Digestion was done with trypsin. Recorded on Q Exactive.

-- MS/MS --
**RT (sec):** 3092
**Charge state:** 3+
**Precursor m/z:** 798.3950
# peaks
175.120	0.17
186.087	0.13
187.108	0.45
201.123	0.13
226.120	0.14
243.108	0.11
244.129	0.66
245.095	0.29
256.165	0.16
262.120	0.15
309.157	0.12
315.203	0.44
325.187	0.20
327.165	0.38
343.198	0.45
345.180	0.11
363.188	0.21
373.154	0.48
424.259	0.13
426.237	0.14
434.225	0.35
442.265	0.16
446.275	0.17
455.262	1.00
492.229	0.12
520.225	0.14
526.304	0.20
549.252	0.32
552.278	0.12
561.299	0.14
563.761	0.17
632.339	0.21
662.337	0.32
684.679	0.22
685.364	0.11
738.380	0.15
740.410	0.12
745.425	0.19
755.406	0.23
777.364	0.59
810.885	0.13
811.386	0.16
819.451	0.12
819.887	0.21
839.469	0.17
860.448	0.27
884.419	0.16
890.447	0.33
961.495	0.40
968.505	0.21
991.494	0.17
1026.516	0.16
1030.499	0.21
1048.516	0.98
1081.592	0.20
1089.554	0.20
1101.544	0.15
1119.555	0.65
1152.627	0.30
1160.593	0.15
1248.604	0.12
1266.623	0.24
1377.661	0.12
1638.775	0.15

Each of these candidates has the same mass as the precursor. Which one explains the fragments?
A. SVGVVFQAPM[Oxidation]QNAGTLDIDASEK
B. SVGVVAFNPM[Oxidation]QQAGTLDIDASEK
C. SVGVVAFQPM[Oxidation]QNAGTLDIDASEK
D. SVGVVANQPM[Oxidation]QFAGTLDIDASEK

The answer is SVGVVANQPM[Oxidation]QFAGTLDIDASEK, option D. Count of matched b and y ions: 14 for A, 13 for B, 14 for C and 17 for D.

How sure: 99%
Peak identities:
y3	363.188
y4	434.225
y5	549.252
y6	662.337
y7	777.364
y8	890.447
y9	991.494
y10	1048.516
y11	1119.555
y12	1266.623
y15	1638.775
y15^2+	819.887
b2	187.108
b3	244.129
b4	343.198
b5	442.265
b8	755.406
y3-H2O	345.180
y10-H2O	1030.499
y11-H2O	1101.544
y12-H2O	1248.604
y13-NH3	1377.661
y15-H2O^2+	810.885
b3-H2O	226.120
b4-H2O	325.187
b5-H2O	424.259
b8-NH3	738.380
a4	315.203
int(AN)	186.087
int(NQ)	243.108
int(PM[Oxidation])	245.095
int(VGV)	256.165
int(QPM[Oxidation])	373.154
int(PM[Oxidation]QF)	520.225
y15-H2O^2+ isotope	811.386